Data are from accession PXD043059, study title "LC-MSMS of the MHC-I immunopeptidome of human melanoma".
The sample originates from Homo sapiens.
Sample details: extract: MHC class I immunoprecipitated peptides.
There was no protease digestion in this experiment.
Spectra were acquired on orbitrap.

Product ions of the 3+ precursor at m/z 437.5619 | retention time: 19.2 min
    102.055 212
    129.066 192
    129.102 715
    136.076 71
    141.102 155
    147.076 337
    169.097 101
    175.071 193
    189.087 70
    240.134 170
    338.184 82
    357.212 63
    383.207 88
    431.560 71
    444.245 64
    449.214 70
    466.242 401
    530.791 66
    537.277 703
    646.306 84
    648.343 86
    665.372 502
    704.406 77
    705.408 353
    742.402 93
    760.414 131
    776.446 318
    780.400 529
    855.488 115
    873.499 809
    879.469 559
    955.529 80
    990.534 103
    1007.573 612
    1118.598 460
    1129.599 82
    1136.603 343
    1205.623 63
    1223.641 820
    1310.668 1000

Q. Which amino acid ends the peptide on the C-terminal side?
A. Tyrosine (Y).

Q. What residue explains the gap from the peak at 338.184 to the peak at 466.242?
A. The separation is 128.058, consistent with glutamine (Q) at residue mass 128.059.

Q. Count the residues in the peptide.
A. Residues: 11.

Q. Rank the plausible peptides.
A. SSEKVDKAQRY, 99%

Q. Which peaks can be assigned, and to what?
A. 1310.668 p, 1223.641 y10, 537.277 y4, 1007.573 y8, 879.469 y7, 780.400 y6, 665.372 y5, 1118.598 y9-H2O, 466.242 y3, 1136.603 y9, 147.076 a2, 102.055 immonium E, 175.071 b2, 990.534 y8-NH3, 648.343 y5-NH3, 646.306 b6, 338.184 y2, 1129.599 b10, 136.076 immonium Y, 431.560 p-H2O+++, 449.214 y3-NH3, 444.245 SEKV internal, 1205.623 y10-H2O, 357.212 EKV internal

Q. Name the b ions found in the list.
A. b2, b6 and b10.

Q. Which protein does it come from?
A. Phosphatidylinositol-3,5-bisphosphate 3-phosphatase MTMR14 (MTMR14, Q8NCE2), residues 229 to 239.